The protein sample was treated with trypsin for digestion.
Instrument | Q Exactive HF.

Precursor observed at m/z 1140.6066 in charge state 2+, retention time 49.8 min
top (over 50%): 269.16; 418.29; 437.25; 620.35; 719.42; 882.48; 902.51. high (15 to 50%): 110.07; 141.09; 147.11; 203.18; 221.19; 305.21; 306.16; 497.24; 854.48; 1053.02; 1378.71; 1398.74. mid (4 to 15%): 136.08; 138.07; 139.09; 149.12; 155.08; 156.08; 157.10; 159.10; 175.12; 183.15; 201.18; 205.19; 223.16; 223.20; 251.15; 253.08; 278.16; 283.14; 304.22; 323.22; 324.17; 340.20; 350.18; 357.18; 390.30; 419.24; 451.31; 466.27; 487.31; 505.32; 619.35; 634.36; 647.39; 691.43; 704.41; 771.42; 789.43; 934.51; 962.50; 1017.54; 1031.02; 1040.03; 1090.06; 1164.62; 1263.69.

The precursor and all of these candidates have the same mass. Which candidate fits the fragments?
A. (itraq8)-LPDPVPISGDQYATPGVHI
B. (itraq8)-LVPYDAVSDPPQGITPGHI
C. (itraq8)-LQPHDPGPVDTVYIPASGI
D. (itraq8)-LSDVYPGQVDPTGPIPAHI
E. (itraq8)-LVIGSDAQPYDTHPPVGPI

Answer: D

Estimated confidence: confident
Annotated peaks:
110.07 imm(H)
136.08 imm(Y)
155.08 internal-PG
251.15 y2-H2O
269.16 y2
283.14 internal-PGQ
306.16 internal-PAH
340.20 y3
390.30 a1
418.29 b1
419.24 y4-H2O
437.25 y4
466.27 internal-PTGPI
487.31 b2-H2O
497.24 internal-PGQVD
505.32 b2
620.35 b3
647.39 y6
691.43 a4
704.41 y7
719.42 b4
882.48 b5
902.51 y9
1017.54 y10
1164.62 b8
1263.69 b9
1378.71 b10
1398.74 y14